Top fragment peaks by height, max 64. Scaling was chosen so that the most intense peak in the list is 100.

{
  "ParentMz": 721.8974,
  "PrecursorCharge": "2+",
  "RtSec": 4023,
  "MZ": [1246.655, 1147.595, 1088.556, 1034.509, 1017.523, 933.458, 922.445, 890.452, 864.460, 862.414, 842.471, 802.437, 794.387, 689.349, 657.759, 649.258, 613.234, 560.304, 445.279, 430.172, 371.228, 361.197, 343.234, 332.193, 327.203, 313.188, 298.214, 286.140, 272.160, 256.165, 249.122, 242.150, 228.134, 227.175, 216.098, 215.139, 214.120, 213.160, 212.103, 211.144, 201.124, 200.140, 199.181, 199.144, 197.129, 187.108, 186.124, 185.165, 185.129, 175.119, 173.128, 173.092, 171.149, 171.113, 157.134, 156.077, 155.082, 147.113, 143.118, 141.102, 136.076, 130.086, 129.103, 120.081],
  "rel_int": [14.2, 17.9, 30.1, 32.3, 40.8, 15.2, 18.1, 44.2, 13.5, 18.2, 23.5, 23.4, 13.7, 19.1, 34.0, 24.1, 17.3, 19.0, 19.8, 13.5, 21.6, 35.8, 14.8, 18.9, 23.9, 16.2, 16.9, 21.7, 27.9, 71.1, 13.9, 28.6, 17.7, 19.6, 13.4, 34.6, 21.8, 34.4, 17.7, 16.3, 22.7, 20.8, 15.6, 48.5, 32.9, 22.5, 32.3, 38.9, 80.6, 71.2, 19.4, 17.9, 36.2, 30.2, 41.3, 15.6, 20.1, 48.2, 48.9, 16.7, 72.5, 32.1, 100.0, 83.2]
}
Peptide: IAAVASQIEDINAK [0.99]
PTMs: none; Formula: C62H107N17O22; Theoretical neutral mass: 1441.7777 Da
Assignments:
mz,ion
147.113,y1
332.193,y3
445.279,y4
560.304,y5
689.349,y6
802.437,y7
1017.523,y9
1088.556,y10
185.129,b2
256.165,b3
129.103,y1-H2O
130.086,y1-NH3
200.140,y2-H2O
201.124,y2-NH3
157.134,a2
242.150,internal AAV
313.188,internal AAVA

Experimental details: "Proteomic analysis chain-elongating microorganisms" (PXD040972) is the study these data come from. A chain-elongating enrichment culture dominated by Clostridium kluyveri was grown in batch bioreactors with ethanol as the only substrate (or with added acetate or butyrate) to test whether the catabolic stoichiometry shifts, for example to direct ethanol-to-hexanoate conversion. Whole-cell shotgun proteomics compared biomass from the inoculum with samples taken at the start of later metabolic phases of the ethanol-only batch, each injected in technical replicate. The sample: organism: Clostridium kluyveri-dominated enrichment culture; material: cell pellet; medium: mineral medium. Digestion protease: trypsin. Tandem mass spectra were obtained on Q Exactive by means of HCD fragmentation.